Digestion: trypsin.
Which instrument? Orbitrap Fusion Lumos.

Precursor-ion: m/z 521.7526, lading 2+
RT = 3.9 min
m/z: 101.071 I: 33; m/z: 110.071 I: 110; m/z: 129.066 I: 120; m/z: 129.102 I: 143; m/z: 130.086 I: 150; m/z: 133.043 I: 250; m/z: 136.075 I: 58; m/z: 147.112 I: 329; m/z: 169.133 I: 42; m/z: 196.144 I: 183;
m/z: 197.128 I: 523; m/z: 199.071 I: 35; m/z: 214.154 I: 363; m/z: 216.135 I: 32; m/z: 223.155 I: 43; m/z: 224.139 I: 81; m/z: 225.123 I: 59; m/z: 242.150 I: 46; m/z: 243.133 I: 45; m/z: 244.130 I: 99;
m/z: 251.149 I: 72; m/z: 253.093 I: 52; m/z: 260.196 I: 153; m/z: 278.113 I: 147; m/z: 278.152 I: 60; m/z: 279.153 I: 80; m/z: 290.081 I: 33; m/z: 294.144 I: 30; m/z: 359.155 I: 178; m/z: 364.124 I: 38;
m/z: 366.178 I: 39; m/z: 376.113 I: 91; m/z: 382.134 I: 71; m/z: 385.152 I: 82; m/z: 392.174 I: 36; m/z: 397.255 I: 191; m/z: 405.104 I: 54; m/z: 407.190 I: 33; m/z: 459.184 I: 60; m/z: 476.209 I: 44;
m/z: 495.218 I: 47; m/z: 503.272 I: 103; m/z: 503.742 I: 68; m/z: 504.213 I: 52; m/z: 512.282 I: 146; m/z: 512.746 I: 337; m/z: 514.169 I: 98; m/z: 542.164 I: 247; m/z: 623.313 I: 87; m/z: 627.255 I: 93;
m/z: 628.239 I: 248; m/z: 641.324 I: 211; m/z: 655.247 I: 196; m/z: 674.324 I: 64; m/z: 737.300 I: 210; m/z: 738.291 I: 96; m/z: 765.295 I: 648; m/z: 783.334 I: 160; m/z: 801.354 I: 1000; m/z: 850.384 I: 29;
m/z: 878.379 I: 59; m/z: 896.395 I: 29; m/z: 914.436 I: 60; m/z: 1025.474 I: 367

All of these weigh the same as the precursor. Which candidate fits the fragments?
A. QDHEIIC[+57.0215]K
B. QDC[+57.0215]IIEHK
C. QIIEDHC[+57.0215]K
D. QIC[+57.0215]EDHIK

D
A count of matched b and y ions gives 3 for A, 3 for B, 5 for C and 9 for D.

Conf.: 0.99
Fragment ions:
m/z 101.071: a1
m/z 110.071: H immonium
m/z 129.102: y1-H2O
m/z 130.086: y1-NH3
m/z 133.043: C(cam) immonium
m/z 147.112: y1
m/z 214.154: a2
m/z 223.155: int HI-CO
m/z 224.139: b2-H2O
m/z 225.123: b2-NH3
m/z 242.150: b2
m/z 251.149: int HI
m/z 253.093: int DH
m/z 260.196: y2
m/z 290.081: int C[+57.0215]E
m/z 364.124: int EDH-H2O
m/z 366.178: int DHI
m/z 382.134: int EDH
m/z 385.152: b3-NH3
m/z 392.174: y6-H2O 2+
m/z 397.255: y3
m/z 405.104: int C[+57.0215]ED
m/z 495.218: int EDHI
m/z 512.282: y4
m/z 512.746: prec-H2O 2+
m/z 542.164: int C[+57.0215]EDH
m/z 623.313: y5-H2O
m/z 628.239: b5-H2O
m/z 641.324: y5
m/z 765.295: b6-H2O
m/z 801.354: y6
m/z 878.379: b7-H2O
m/z 896.395: b7
m/z 914.436: y7